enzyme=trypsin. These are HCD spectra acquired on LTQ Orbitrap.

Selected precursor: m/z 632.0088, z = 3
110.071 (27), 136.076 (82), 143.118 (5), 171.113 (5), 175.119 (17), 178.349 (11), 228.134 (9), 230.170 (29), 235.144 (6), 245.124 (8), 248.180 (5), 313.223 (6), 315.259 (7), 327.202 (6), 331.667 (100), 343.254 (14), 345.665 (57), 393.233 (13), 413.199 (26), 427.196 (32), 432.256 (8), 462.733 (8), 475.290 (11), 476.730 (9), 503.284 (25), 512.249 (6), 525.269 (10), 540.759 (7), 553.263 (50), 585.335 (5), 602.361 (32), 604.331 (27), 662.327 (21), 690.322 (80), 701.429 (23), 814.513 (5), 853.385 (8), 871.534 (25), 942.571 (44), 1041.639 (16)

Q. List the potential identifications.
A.
#1 [TMT6plex]-YC[Carbamidomethyl]HYVAGLVGIGLSR - confident, 99%

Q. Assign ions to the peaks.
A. 110.071 -> immonium H | 136.076 -> immonium Y | 143.118 -> int VA-CO | 171.113 -> int VA | 175.119 -> y1 | 228.134 -> int VAG | 230.170 -> tag ion | 245.124 -> y2-NH3 | 327.202 -> int GLVG | 345.665 -> b3++ | 393.233 -> b1 | 427.196 -> b4++ | 432.256 -> y4 | 476.730 -> b5++ | 512.249 -> b6++ | 525.269 -> a2 | 540.759 -> b7++ | 553.263 -> b2 | 585.335 -> y6-NH3 | 602.361 -> y6 | 662.327 -> a3 | 690.322 -> b3 | 701.429 -> y7 | 814.513 -> y8 | 853.385 -> b4 | 871.534 -> y9 | 942.571 -> y10 | 1041.639 -> y11

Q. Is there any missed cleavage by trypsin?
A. None were missed.

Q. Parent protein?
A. Squalene synthase (FDFT1, P37268, Homo sapiens), residues 171 to 185 (not unique: other genes encoding it, 2).

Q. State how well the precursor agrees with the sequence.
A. Computed m/z 632.0117, giving -4.6 ppm error.